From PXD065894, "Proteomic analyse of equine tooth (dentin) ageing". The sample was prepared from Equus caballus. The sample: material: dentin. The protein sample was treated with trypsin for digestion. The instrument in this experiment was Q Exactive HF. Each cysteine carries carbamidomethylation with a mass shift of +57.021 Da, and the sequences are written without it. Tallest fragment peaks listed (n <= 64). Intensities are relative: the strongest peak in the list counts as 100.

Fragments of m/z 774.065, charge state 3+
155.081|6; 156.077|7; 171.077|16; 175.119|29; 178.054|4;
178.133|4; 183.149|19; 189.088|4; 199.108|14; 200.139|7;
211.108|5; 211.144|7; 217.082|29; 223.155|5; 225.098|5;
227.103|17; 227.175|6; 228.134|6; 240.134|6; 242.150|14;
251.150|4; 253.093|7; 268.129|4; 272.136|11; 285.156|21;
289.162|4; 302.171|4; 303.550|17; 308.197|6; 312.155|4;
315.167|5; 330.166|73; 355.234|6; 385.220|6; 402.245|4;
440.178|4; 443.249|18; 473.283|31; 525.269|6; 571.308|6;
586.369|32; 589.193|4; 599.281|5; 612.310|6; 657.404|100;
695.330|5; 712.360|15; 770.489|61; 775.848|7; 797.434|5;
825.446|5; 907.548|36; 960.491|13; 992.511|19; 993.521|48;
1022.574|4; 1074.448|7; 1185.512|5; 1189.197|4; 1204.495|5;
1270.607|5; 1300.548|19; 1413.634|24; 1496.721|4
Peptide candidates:
1. LPESERLPCSEN[Deamidated]HLALALNR (0.99)
Elemental formula: C98H162N30O33S
Calculated monoisotopic mass: 2319.1641 Da
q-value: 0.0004
Protein: Albumin (ALB, P35747)
Position in protein: 463-482
Organism: Equus caballus
Neutral mass: 2319.173 Da
Identified fragments: 175.119 y1; 183.149 a2; 189.088 internal ES-CO; 199.108 internal PE-CO; 200.139 internal LN-CO; 211.144 b2; 217.082 internal ES; 223.155 internal HL-CO; 225.098 internal N[Deamidated]H-CO; 227.103 internal PE; 228.134 internal LN; 251.150 internal HL; 253.093 internal N[Deamidated]H; 272.136 y2-NH3; 289.162 y2; 385.220 y3-NH3; 402.245 y3; 473.283 y4; 586.369 y5; 589.193 internal PCSEN[Deamidated]; 599.281 internal PESER; 657.404 y6; 695.330 b6-NH3; 712.360 b6; 770.489 y7; 775.848 b13(2+); 825.446 b7; 907.548 y8; 1022.574 y9; 1413.634 b12